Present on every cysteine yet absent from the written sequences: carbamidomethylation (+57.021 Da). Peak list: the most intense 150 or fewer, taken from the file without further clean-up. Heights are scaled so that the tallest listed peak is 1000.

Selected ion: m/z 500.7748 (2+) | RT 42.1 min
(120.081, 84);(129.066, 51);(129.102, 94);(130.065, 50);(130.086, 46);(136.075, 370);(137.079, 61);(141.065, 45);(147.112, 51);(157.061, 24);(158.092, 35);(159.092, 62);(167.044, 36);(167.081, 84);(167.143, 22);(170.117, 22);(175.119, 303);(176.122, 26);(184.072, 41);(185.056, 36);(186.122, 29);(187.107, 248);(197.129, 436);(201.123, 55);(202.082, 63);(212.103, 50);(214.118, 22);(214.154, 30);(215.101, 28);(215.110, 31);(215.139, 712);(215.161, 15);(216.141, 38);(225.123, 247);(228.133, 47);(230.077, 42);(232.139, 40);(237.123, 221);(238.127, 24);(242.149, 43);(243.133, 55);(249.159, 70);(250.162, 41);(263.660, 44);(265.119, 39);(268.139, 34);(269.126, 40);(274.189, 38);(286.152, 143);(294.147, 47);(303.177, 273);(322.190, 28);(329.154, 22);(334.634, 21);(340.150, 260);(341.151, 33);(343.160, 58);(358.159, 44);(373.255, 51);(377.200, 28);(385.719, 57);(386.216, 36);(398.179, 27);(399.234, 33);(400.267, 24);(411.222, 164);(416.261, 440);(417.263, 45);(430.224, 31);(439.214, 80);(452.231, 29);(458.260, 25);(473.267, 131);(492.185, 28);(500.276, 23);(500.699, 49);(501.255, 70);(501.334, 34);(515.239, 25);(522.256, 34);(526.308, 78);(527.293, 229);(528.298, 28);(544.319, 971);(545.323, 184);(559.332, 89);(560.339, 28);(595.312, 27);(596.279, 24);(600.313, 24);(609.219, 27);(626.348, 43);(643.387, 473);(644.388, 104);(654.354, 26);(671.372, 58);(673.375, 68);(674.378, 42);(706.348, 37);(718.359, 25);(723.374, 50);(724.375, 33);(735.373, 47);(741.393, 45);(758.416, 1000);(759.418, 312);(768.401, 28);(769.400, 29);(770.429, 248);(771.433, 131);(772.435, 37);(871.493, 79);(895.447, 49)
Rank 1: ELDVQIQR
Probability: 99%
Elemental formula: C42H73N13O15
Precursor mass error: +0.1 ppm
Cleavages seen: 7 of 7
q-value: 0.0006
Protein match: Coagulation factor XIII A chain (F13A1, P00488)
Observed mass: 999.535 Da
Residues the ladder does not order: none
Fragment annotation: 158.092: y1-NH3; 175.119: y1; 176.122: y1 iso1; 187.107: internal-DV-CO; 214.154: internal-QI-CO; 215.101: internal-DV; 215.139: a2; 216.141: a2 iso1; 225.123: b2-H2O; 228.133: internal-VQ; 242.149: internal-QI; 243.133: b2; 286.152: y2-NH3; 303.177: y2; 340.150: b3-H2O; 341.151: b3-H2O iso1; 343.160: internal-DVQ; 358.159: b3; 399.234: y3-NH3; 416.261: y3; 417.263: y3 iso1; 439.214: b4-H2O; 526.308: y4-H2O; 527.293: y4-NH3; 528.298: y4-NH3 iso1; 544.319: y4; 545.323: y4 iso1; 643.387: y5; 644.388: y5 iso1; 741.393: y6-NH3; 758.416: y6; 759.418: y6 iso1; 871.493: y7

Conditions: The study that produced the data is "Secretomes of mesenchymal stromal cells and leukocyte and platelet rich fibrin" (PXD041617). This sample is of Homo sapiens origin. Protein digestion was performed with trypsin. Acquisition: HCD on LTQ Orbitrap Elite.